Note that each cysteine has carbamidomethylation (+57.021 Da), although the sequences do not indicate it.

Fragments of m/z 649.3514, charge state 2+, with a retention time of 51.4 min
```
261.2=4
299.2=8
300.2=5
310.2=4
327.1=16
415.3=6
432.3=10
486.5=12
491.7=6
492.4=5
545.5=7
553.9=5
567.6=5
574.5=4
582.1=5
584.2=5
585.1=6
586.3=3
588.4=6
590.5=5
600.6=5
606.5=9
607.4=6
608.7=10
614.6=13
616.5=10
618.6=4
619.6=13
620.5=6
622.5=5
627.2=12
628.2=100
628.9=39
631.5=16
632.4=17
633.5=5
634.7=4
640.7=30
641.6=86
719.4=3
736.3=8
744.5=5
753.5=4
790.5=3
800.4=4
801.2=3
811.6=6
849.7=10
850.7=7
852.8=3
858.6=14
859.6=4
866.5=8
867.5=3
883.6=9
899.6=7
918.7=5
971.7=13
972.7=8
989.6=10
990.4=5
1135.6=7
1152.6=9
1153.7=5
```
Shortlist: {"YYINQAIK[Carbamyl]NK": 0.75, "YYINQAIKNK[Carbamyl]": 0.10}
Protein: Cell shape-determining protein MreB (mreB, Q01465)
Protein positions: 85-94
Precursor neutral mass: 1296.688 Da
Peak assignments (first sequence): 261.2 [y2] | 432.3 [y3] | 545.5 [y4] | 616.5 [y5] | 744.5 [y6] | 858.6 [y7] | 971.7 [y8] | 486.5 [y8²⁺] | 327.1 [b2] | 753.5 [b6] | 866.5 [b7] | 415.3 [y3-NH3] | 736.3 [b6-NH3] | 299.2 [a2] | 640.7 [precursor-H2O²⁺] | 859.6 [y7 iso1] | 867.5 [b7 iso1] | 972.7 [y8 iso1]

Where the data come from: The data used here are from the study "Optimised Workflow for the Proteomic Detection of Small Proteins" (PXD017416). Sample from Bacillus subtilis subsp. subtilis str. 168. Experimental condition: strain: 168 trp+; material: cells; extract: Lys-C digest; method: LTQ Orbitrap Elite, CID. Frag. method: CID. The fragment scans are low resolution (about ±0.5 m/z).